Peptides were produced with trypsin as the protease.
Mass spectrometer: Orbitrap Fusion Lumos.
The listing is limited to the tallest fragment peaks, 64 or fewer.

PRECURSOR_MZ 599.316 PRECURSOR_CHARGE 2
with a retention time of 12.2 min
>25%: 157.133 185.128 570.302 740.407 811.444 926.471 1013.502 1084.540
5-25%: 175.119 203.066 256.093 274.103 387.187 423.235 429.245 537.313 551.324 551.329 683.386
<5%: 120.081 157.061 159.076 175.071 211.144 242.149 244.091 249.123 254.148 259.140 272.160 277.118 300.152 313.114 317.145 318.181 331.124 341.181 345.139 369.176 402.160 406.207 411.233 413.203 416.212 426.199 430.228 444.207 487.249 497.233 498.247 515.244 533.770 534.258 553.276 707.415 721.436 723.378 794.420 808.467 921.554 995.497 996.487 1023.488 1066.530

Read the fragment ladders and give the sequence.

For precursor m/z 599.316 and charge 2+: neutral mass 1196.617 Da.

y ions: C-terminus first, starting mass water plus a proton (19.018):
y1 175.119: +156.101 = R
y3 423.235: +248.116 = possibly F + T
y4 570.302: +147.067 = F
y5 683.386: +113.084 = L/I
y6 740.407: +57.021 = G
y7 811.444: +71.037 = A
y8 926.471: +115.027 = D
y9 1013.502: +87.031 = S
y10 1084.540: +71.038 = A
Whole peptide (MH+) minus the last y ion: 113.08 = L/I

b series, N-terminal end first, starting from the mass of a proton (1.007):
b2 185.128: +184.121 = possibly A + L/I
b3 272.160: +87.032 = S
b4 387.187: +115.027 = D
b ion 515.244: +128.057 = possibly Q, or A + G

The steps fix LASDAGLF{248.116}R, where a mass stands for residues that they leave open. Leu and Ile weigh the same, so both are written L.

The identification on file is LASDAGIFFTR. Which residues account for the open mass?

248.116 Da is FT, whose residues add up to 248.116.
Its calculated mass is 1196.619 Da, and the precursor gives 1196.617.

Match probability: 0.99
Ions assigned: 120.081 (imm(F)), 157.133 (a2), 159.076 (internal AS), 175.071 (internal SD-CO), 175.119 (y1), 185.128 (b2), 203.066 (internal SD), 242.149 (internal AGI), 244.091 (internal DAG), 249.123 (internal FT), 254.148 (b3-H2O), 256.093 (internal ASD-H2O), 259.140 (y2-NH3), 272.160 (b3), 274.103 (internal ASD), 318.181 (internal GIF), 331.124 (internal SDAG), 345.139 (internal ASDA), 369.176 (b4-H2O), 387.187 (b4), 406.207 (y3-NH3), 423.235 (y3), 487.249 (a6), 497.233 (b6-H2O), 498.247 (y9-H2O^2), 515.244 (b6), 533.770 (y10-H2O^2), 534.258 (y10-NH3^2), 553.276 (y4-NH3), 570.302 (y4), 683.386 (y5), 723.378 (y6-NH3), 740.407 (y6), 794.420 (y7-NH3), 811.444 (y7), 926.471 (y8), 995.497 (y9-H2O), 1013.502 (y9), 1066.530 (y10-H2O), 1084.540 (y10)